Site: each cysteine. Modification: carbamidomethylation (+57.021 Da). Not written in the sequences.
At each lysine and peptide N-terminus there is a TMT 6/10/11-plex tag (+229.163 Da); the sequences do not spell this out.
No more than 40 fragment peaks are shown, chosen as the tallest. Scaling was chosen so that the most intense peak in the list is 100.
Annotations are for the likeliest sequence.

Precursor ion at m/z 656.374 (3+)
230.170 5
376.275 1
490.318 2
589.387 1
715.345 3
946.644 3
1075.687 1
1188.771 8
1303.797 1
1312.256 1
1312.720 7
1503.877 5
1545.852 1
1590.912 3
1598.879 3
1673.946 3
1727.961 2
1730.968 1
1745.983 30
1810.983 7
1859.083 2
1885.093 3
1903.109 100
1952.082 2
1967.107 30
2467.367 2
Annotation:
230.170 → cleaved tag
376.275 → y1
490.318 → y2
589.387 → y3
715.345 → b5-CH4SO
946.644 → y4
1075.687 → y5
1188.771 → y6
1303.797 → y7
1503.877 → y9
1590.912 → y10
1967.107 → prec
Putative IDs:
#1 M[+15.9949]SAEDIEKVNK (0.90)
Modifications: oxidation on M1 | Molecular formula: C76[13C]12H150N17[15N]3O27S | Calculated mass: 1966.1014 Da | Share of listed intensity explained: 28% | Backbone bonds with an ion: 9 of 10 | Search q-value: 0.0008

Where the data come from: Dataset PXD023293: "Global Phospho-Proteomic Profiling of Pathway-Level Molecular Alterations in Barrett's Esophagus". The analysed material came from Homo sapiens. Conditions of this sample: material: esophageal biopsy; multiplexed: Barrett's esophagus, paired adjacent normal and non-Barrett's control biopsies. Cleaved with trypsin. Note that the instrument was Q Exactive HF-X. Peaks come from MaxQuant's processed lists, in which most multiply charged fragments are given as 1+.